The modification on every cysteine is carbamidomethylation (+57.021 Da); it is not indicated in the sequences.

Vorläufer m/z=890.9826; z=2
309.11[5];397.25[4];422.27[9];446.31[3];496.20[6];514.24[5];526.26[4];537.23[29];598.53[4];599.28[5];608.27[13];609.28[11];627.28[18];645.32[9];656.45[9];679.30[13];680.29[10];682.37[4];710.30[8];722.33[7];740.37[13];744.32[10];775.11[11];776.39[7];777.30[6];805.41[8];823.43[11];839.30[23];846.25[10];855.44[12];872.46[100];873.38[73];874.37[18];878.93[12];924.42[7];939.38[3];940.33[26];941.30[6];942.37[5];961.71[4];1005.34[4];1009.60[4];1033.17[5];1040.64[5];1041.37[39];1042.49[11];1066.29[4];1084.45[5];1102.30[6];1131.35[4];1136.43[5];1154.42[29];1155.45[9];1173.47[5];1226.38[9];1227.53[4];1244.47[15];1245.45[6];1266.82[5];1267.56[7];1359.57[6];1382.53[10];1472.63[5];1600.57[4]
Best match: LTAIDILTTCAADIQR[+6.0201]
Confidence: 99%
PTMs: a heavy SILAC label on R16 | Molecular formula: C69[13C]6H131N21O26S | Precursor mass error: +0.6 ppm | Backbone bonds with an ion: 12 of 15 | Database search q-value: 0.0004 | Protein's organism: Homo sapiens | Stretches of unproven order: L1-I4
Annotation:
mz,ion
1041.37,y(9)
1154.42,y(10)
537.23,y(4)
940.33,y(8)
839.30,y(7)
627.28,b(6)
1244.47,b(12)
679.30,y(6)
740.37,b(7)
608.27,y(5)
1042.49,y(9) M+1
823.43,b(8)-H2O
1382.53,y(12)
422.27,y(3)
1155.45,y(10) M+1
1267.56,y(11)
924.42,b(9)-H2O
722.33,b(7)-H2O
496.20,b(5)-H2O
1245.45,b(12) M+1
941.30,y(8) M+1
1359.57,b(13)
1173.47,b(11)
599.28,a(6)
1136.43,y(10)-H2O
1472.63,b(14)
514.24,b(5)
1084.45,b(10)-H2O
309.11,y(2)
1600.57,b(15)

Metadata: Sample organism: Homo sapiens. The study searches for cellular proteins that bind the interferon-induced antiviral protein MX2 in human 293T cells. Tagged MX2, MX1, the MX2 R11-13A mutant, GFP or GFP fused to the MX2 amino-terminal domain, or empty vector were over-expressed in cells labelled by 3-plex SILAC, affinity purified, pooled and compared by binding protein ratios. Sample details: strain: 293T; material: cell lysate; extract: streptavidin affinity purification. The peptides come from proteins digested with trypsin. For these measurements the instrument was LTQ Orbitrap Velos. Expect fragment mass errors of up to 0.5 m/z.